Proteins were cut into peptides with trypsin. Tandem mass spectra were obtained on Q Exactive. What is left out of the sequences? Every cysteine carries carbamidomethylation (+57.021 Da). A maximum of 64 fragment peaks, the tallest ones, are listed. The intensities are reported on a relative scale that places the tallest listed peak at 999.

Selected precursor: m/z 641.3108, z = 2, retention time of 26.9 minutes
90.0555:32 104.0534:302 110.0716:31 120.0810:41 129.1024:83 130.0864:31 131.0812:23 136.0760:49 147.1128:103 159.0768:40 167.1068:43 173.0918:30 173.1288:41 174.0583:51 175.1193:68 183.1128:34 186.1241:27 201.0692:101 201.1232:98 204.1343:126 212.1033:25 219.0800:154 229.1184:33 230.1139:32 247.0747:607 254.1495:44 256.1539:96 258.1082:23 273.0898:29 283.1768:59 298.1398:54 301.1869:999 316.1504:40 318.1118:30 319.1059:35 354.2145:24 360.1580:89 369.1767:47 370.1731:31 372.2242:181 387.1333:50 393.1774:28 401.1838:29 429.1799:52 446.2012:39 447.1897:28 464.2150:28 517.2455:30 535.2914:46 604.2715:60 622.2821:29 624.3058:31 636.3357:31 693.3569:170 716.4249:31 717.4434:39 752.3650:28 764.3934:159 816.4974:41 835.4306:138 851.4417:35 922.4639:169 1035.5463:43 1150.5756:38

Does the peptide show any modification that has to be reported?
Negative.

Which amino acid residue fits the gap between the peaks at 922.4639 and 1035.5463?
A gap of 113.0824 fits leucine or isoleucine (L/I), residue mass 113.0841.

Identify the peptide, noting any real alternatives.
MDLSAAGTYAPGK (prob. 99%)

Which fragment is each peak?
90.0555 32 unassigned
104.0534 302 imm(M)
110.0716 31 unassigned
120.0810 41 unassigned
129.1024 83 y1-H2O
130.0864 31 y1-NH3
131.0812 23 int SA-CO
136.0760 49 imm(Y)
147.1128 103 y1
159.0768 40 int SA
167.1068 43 unassigned
173.0918 30 unassigned
173.1288 41 int LS-CO
174.0583 51 unassigned
175.1193 68 unassigned
183.1128 34 int LS-H2O
186.1241 27 y2-H2O
201.0692 101 unassigned
201.1232 98 int LS
204.1343 126 y2
212.1033 25 int SAA-H2O
219.0800 154 a2
229.1184 33 int DL
230.1139 32 int SAA
247.0747 607 b2
254.1495 44 unassigned
256.1539 96 unassigned
258.1082 23 unassigned
273.0898 29 unassigned
283.1768 59 y3-H2O
298.1398 54 int DLS-H2O
301.1869 999 y3
316.1504 40 int DLS
318.1118 30 unassigned
319.1059 35 unassigned
354.2145 24 y4-H2O
360.1580 89 b3
369.1767 47 unassigned
370.1731 31 unassigned
372.2242 181 y4
387.1333 50 unassigned
393.1774 28 int AGTY
401.1838 29 unassigned
429.1799 52 b4-H2O
446.2012 39 unassigned
447.1897 28 b4
464.2150 28 unassigned
517.2455 30 unassigned
535.2914 46 y5
604.2715 60 unassigned
622.2821 29 unassigned
624.3058 31 unassigned
636.3357 31 y6
693.3569 170 y7
716.4249 31 unassigned
717.4434 39 unassigned
752.3650 28 unassigned
764.3934 159 y8
816.4974 41 unassigned
835.4306 138 y9
851.4417 35 unassigned
922.4639 169 y10
1035.5463 43 y11
1150.5756 38 y12

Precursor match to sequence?
Taking 641.3108 as the calculated m/z, the error equals 0.0 ppm.

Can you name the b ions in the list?
b2, b3 and b4.

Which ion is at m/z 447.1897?
At m/z 447.1897: b4, corresponding to the first 4 residues (MDLS), charge 1+.